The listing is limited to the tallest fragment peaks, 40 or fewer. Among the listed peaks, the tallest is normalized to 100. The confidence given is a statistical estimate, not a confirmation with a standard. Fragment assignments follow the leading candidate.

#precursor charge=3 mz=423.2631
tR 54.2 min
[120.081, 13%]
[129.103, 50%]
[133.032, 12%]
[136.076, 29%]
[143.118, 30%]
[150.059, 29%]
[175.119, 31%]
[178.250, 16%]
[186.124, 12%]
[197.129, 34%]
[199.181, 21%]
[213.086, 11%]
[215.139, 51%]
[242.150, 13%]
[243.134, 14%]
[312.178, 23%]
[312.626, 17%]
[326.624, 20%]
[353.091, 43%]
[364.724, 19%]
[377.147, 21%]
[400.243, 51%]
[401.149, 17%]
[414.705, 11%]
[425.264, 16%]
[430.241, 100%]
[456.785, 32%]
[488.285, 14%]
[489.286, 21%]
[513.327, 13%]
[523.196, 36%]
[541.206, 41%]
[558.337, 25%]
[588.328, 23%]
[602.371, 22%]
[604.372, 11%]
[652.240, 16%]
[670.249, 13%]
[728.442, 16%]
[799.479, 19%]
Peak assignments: 175.119 y1, 215.139 a2, 242.150 int(LAG), 243.134 b2, 364.724 y7²⁺, 400.243 y8²⁺, 430.241 y4, 456.785 y9²⁺, 513.327 y10²⁺, 558.337 y5, 728.442 y7, 799.479 y8
Peptide call: ELLLAGLKPTGR 99%
PTMs: none
Mass error: +1.2 ppm
Precursor neutral mass: 1266.767 Da

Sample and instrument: Origin (species): Moorella thermoacetica ATCC 39073. Sample details: strain: ATCC 39073. Digestion enzyme: trypsin. The fragmentation method was HCD, and the measurements were made on Orbitrap Fusion Lumos.